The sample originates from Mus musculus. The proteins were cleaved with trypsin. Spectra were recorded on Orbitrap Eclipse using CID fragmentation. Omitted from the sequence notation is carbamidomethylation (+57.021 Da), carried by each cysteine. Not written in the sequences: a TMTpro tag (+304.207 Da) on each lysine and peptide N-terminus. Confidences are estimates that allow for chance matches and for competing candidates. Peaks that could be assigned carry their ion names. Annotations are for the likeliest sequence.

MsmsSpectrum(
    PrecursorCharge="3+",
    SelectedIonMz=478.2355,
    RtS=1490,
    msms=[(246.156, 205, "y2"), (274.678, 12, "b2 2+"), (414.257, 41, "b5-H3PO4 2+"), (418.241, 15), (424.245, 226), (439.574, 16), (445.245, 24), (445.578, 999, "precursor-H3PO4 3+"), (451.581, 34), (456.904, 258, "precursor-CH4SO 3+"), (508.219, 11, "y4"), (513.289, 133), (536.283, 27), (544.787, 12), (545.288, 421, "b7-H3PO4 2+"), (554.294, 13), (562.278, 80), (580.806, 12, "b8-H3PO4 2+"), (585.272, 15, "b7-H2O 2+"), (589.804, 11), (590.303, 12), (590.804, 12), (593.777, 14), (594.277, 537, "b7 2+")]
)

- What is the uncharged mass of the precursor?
  1431.685 Da. Working: subtract the proton mass 1.00728 from the m/z, then multiply by 3.

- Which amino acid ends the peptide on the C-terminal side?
  R, arginine.

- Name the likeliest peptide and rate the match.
  1) SRPLS(ph)M(ox)DAR (90%)
2) S(ph)RPLSM(ox)DAR (10%)
The peaks do not settle the modification site.

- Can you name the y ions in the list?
  y2 and y4.

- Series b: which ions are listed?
  b2 and b7.

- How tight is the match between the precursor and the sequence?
  A theoretical m/z of 478.2361 puts the error at -1.3 ppm.

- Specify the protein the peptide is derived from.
  Serine/threonine-protein kinase 10 (Stk10, O55098), residues 412 to 420.